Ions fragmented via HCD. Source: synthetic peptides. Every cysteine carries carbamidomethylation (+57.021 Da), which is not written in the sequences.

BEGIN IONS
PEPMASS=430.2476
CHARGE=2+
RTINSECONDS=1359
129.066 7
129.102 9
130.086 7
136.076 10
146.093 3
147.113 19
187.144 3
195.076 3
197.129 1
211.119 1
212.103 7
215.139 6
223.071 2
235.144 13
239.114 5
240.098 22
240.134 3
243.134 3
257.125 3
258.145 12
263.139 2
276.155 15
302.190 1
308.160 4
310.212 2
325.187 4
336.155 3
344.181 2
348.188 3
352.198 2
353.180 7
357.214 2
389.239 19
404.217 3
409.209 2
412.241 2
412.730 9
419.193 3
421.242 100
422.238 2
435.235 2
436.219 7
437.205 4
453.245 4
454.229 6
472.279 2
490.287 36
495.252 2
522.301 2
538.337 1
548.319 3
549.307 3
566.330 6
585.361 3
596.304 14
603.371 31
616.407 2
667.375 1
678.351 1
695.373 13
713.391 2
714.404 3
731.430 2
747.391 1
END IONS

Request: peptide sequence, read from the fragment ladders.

In neutral form, the 2+ precursor at m/z 430.2476 has a mass of 858.481 Da.

y series read C-terminus first; origin at water plus a proton (19.018):
y1 147.113: +128.095 = K
y2 276.155: +129.042 = E
y3 389.239: +113.084 = L/I
y4 490.287: +101.048 = T
y5 603.371: +113.084 = L/I
y6 731.430: +128.059 = Q
End of the y ladder to MH+: 128.06 = Q

The peptide matched here is QQLTLEK; its mass is calculated as 858.481 Da. Telling L from I takes more than these masses.

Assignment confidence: secure, 99%
Peaks accounted for: 421.24 prec-H2O++; 490.29 y(4); 603.37 y(5); 240.10 b(2)-NH3; 147.11 y(1); 389.24 y(3); 276.16 y(2); 695.37 b(6)-H2O; 258.15 y(2)-H2O; 129.10 y(1)-H2O; 130.09 y(1)-NH3; 353.18 b(3)-NH3; 454.23 b(4)-NH3; 566.33 b(5)-H2O; 215.14 internal-LT; 239.11 b(2)-H2O; 453.25 b(4)-H2O; 257.13 b(2); 714.40 y(6)-NH3; 243.13 internal-LE; 585.36 y(5)-H2O; 187.14 internal-LT-CO; 472.28 y(4)-H2O; 731.43 y(6); 352.20 b(3)-H2O; 344.18 internal-TLE; 357.21 y(6)-H2O++; 302.19 y(5)++; 197.13 internal-LT-H2O